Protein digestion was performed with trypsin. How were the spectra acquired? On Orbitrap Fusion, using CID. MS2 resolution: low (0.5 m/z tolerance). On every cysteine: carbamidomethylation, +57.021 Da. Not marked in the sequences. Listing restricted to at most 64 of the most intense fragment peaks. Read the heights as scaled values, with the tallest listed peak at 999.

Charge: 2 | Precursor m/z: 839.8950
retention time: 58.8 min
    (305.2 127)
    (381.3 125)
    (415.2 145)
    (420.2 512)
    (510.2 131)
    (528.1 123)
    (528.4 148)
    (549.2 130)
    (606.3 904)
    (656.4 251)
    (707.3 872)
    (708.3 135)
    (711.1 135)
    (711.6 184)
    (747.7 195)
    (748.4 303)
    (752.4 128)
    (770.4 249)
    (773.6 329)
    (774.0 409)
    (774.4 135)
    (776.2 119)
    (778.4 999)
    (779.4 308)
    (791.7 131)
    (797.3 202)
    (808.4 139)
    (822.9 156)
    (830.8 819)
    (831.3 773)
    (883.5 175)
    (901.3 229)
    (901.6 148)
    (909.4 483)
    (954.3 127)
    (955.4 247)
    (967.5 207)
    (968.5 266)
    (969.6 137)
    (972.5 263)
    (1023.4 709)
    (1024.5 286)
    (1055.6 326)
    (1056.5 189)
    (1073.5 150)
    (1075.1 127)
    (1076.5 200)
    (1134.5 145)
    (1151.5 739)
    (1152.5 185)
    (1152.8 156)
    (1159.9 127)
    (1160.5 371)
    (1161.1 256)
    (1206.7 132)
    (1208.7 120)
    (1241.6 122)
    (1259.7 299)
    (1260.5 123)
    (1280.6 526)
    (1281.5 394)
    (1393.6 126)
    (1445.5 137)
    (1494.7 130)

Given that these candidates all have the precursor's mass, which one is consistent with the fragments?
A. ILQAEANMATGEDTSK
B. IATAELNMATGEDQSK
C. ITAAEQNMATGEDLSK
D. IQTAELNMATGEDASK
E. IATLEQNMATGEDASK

Option E.

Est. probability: 99%
Interpreted peaks: 305.2 is y3, 381.3 is b4-H2O, 420.2 is y4, 528.4 is b5, 549.2 is y5, 606.3 is y6, 656.4 is b6, 707.3 is y7, 708.3 is y7 isotope, 752.4 is b7-H2O, 770.4 is b7, 778.4 is y8, 779.4 is y8 isotope, 830.8 is parent-H2O++, 883.5 is b8-H2O, 901.3 is b8, 909.4 is y9, 955.4 is b9-NH3, 972.5 is b9, 1023.4 is y10, 1024.5 is y10 isotope, 1055.6 is b10-H2O, 1073.5 is b10, 1134.5 is y11-NH3, 1151.5 is y11, 1152.5 is y11 isotope, 1241.6 is b12-H2O, 1259.7 is b12, 1280.6 is y12, 1281.5 is y12 isotope, 1393.6 is y13, 1494.7 is y14